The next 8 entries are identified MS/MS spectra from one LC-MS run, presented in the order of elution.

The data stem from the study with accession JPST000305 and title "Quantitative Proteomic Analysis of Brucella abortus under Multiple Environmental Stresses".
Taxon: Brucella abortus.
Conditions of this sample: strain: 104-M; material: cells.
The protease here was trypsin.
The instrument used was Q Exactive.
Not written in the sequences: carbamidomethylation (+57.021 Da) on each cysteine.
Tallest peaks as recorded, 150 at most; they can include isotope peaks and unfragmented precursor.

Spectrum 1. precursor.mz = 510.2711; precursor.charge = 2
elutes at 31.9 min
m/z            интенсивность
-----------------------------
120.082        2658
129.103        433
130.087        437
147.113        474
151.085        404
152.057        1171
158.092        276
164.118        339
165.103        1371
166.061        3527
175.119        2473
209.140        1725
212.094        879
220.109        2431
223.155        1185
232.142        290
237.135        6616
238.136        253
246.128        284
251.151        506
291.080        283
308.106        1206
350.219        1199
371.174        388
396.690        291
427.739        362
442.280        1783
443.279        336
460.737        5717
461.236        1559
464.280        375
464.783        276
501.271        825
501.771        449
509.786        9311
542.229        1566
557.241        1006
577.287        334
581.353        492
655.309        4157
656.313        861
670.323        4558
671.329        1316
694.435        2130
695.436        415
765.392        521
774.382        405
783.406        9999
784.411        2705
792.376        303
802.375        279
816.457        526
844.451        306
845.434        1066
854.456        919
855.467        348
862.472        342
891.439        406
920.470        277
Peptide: VHILGEMAK, carrying a sodium ion in place of a proton (+21.982 Da) at an undetermined site [0.90]
Peak annotations: 783.406 is y7, 237.135 is b2, 460.737 is y8²⁺, 670.323 is y6, 784.411 is y7+i, 209.140 is a2, 461.236 is y8²⁺+i, 671.329 is y6+i, 350.219 is b3, 223.155 is int. HI-CO, 557.241 is y5, 501.271 is prec-H2O²⁺, 765.392 is y7-H2O, 251.151 is int. HI, 147.113 is y1, 501.771 is prec-H2O²⁺+i, 130.087 is y1-NH3, 129.103 is y1-H2O, 920.470 is y8, 238.136 is b2+i

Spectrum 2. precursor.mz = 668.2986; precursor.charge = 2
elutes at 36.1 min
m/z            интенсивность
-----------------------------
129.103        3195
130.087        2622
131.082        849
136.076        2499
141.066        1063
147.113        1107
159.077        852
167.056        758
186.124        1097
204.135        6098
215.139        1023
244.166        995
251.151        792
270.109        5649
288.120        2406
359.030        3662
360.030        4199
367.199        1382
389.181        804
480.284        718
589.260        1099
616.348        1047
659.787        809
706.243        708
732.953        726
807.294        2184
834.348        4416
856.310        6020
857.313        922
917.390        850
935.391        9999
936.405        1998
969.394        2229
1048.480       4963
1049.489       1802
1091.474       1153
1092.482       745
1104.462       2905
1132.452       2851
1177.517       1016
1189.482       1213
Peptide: ASELTGCDIYGK, carrying a sodium ion in place of a proton (+21.982 Da) at an undetermined site [0.90]
Peak annotations: 935.391 is y8, 204.135 is y2, 856.310 is b8, 270.109 is b3-H2O, 1048.480 is y9, 834.348 is y7, 129.103 is y1-H2O, 1104.462 is a10, 1132.452 is b10, 130.087 is y1-NH3, 136.076 is imm(Y), 288.120 is b3, 969.394 is b9, 1049.489 is y9+i, 367.199 is y3, 1189.482 is b11, 147.113 is y1, 589.260 is y10²⁺, 186.124 is y2-H2O, 141.066 is b2-H2O, 215.139 is int. LT, 1177.517 is y10, 857.313 is b8+i, 159.077 is b2, 917.390 is y8-H2O, 131.082 is a2, 659.787 is prec-NH3²⁺, 480.284 is y4

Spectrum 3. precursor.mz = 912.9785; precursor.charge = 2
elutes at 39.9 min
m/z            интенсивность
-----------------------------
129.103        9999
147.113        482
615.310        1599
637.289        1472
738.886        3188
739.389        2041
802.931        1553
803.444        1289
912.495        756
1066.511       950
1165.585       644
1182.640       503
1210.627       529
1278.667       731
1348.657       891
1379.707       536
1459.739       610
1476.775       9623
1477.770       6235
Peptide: GYKPTLVTNTLPGNEAK + a sodium ion in place of a proton (+21.982 Da) (site open) [0.90]
Peak annotations: 129.103 is y1-H2O, 1476.775 is y14, 1477.770 is y14+i, 738.886 is y14²⁺, 739.389 is y14²⁺+i, 802.931 is y15²⁺, 637.289 is y6, 1066.511 is y10, 1278.667 is y12, 1165.585 is y11, 1459.739 is y14-NH3, 1379.707 is y13, 147.113 is y1

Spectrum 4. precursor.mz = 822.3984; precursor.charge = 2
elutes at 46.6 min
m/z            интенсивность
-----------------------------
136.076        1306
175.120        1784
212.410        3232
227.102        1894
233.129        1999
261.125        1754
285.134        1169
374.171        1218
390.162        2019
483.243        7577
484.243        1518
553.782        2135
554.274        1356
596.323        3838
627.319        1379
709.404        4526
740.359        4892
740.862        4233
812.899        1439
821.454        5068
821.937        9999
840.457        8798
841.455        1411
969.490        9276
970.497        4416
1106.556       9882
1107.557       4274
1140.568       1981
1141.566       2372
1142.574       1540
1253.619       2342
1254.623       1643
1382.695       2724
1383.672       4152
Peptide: YPEFHEMLLGGHGR at M+1 [0.99]
Peak annotations: 1106.556 is y10, 969.490 is y9, 840.457 is y8, 483.243 is y5, 740.359 is y13²⁺, 709.404 is y7, 970.497 is y9+i, 1107.557 is y10+i, 740.862 is y13²⁺+i, 596.323 is y6, 1253.619 is y11, 553.782 is y10²⁺, 390.162 is b3, 233.129 is a2, 227.102 is int. PE, 175.120 is y1, 261.125 is b2, 1254.623 is y11+i, 484.243 is y5+i, 812.899 is prec-H2O²⁺, 841.455 is y8+i, 627.319 is y11²⁺, 136.076 is imm(Y), 374.171 is int. PEF, 285.134 is int. FH

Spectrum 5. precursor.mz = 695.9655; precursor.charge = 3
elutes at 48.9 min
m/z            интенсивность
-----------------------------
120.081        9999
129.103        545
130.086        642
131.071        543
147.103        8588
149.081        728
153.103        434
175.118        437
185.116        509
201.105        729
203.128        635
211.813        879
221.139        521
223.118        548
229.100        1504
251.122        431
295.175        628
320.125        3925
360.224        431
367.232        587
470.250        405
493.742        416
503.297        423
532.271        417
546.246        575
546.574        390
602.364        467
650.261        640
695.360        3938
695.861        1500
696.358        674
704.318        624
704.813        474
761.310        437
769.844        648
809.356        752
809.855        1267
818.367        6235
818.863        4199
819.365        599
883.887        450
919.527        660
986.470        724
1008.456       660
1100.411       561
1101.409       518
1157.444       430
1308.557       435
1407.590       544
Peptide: GDFMPMVANDGPHYGDNVK plus a sodium ion in place of a proton (+21.982 Da), site not determined [0.90]
Peak annotations: 120.081 is imm(F), 818.367 is y15²⁺, 818.863 is y15²⁺+i, 320.125 is b3, 229.100 is int. MP, 809.855 is y15-NH3²⁺, 809.356 is y15-H2O²⁺, 201.105 is int. MP-CO, 986.470 is y9, 769.844 is y14²⁺, 130.086 is y1-NH3, 650.261 is int. PMVAND[+21.9819], 704.318 is y13²⁺, 819.365 is y15²⁺+2i, 1100.411 is b10, 129.103 is y1-H2O, 1101.409 is b10+i, 704.813 is y13²⁺+i, 883.887 is y16²⁺, 1308.557 is y12, 360.224 is y3, 1157.444 is b11, 532.271 is y5, 493.742 is y9²⁺

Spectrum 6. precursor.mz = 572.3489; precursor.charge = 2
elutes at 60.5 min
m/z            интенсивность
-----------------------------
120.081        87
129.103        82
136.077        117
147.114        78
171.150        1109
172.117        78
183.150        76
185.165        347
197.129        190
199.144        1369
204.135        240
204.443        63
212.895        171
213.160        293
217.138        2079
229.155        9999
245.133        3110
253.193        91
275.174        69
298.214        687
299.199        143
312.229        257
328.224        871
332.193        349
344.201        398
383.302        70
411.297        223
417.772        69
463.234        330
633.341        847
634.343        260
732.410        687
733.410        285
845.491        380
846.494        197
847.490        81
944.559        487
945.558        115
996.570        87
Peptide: VVVLVGLMGAGK at M+1 [0.90]
Peak annotations: 199.144 is b2, 171.150 is a2, 633.341 is y7, 732.410 is y8, 298.214 is b3, 944.559 is y10, 845.491 is y9, 332.193 is y4, 463.234 is y5, 733.410 is y8+i, 634.343 is y7+i, 312.229 is int. VVL, 204.135 is y2, 411.297 is b4, 846.494 is y9+i, 945.558 is y10+i, 129.103 is y1-H2O, 847.490 is y9+2i, 147.114 is y1, 383.302 is a4, 275.174 is y3

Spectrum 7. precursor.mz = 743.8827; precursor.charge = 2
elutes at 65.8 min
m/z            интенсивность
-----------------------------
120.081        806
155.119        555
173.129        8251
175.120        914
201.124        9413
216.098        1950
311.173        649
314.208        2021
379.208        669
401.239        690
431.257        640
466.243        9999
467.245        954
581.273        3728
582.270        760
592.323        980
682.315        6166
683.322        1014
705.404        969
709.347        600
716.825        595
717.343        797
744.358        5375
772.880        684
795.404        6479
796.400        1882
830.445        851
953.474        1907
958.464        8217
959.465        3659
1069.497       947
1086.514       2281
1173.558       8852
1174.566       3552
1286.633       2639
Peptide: SLLSQYLTN[+0.9840]SGFR [0.99]
Peak annotations: 466.243 is y4, 201.124 is b2, 1173.558 is y10, 173.129 is a2, 958.464 is y8, 795.404 is y7, 682.315 is y6, 581.273 is y5, 959.465 is y8+i, 1174.566 is y10+i, 1286.633 is y11, 1086.514 is y9, 314.208 is b3, 216.098 is int. SQ, 796.400 is y7+i, 683.322 is y6+i, 467.245 is y4+i, 1069.497 is y9-NH3, 175.120 is y1, 120.081 is imm(F), 401.239 is b4, 379.208 is y3

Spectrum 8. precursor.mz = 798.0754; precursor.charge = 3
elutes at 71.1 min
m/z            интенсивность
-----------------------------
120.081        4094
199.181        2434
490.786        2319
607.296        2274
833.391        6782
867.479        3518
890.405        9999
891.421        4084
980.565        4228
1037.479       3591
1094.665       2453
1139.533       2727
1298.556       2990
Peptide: WVRPLQSILCTFGPETEETK at M+1 [0.90]
Peak annotations: 890.405 is y8, 833.391 is y7, 980.565 is b8, 120.081 is imm(F), 1037.479 is y9, 867.479 is b7, 1298.556 is y11, 490.786 is b8²⁺, 607.296 is y5